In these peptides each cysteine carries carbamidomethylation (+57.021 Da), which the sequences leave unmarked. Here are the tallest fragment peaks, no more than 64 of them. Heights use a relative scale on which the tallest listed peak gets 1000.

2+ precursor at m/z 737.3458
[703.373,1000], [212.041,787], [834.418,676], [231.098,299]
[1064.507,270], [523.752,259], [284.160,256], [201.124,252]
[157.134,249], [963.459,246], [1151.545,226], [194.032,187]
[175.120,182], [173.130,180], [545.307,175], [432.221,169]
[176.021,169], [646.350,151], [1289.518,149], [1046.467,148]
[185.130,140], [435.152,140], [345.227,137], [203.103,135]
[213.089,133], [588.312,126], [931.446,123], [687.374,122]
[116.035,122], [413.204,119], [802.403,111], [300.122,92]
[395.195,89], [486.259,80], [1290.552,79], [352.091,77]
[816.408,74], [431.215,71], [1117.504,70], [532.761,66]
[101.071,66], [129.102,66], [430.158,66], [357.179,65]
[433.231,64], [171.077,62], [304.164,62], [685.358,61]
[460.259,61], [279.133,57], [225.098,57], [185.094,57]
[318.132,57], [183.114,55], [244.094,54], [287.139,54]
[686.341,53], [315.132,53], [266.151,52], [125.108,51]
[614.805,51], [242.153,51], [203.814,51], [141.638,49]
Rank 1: IAGDADEDVQDGLR (0.99)
Mods: none
Elemental formula: C59H96N18O26
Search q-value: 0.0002
Residues the ladder does not order: I1-A2, G12-L13
Assignments: 101.071 -> imm. Q; 157.134 -> a2; 175.120 -> y1; 185.130 -> b2; 242.153 -> b3; 345.227 -> y3; 357.179 -> b4; 460.259 -> y4; 523.752 -> y9++; 588.312 -> y5; 687.374 -> y6; 802.403 -> y7; 931.446 -> y8; 1046.467 -> y9; 1117.504 -> y10

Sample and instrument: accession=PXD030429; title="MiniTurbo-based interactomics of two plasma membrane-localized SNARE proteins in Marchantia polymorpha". The biological material was derived from Marchantia polymorpha. Proteolysis was carried out with trypsin. Acquisition: HCD on Q Exactive.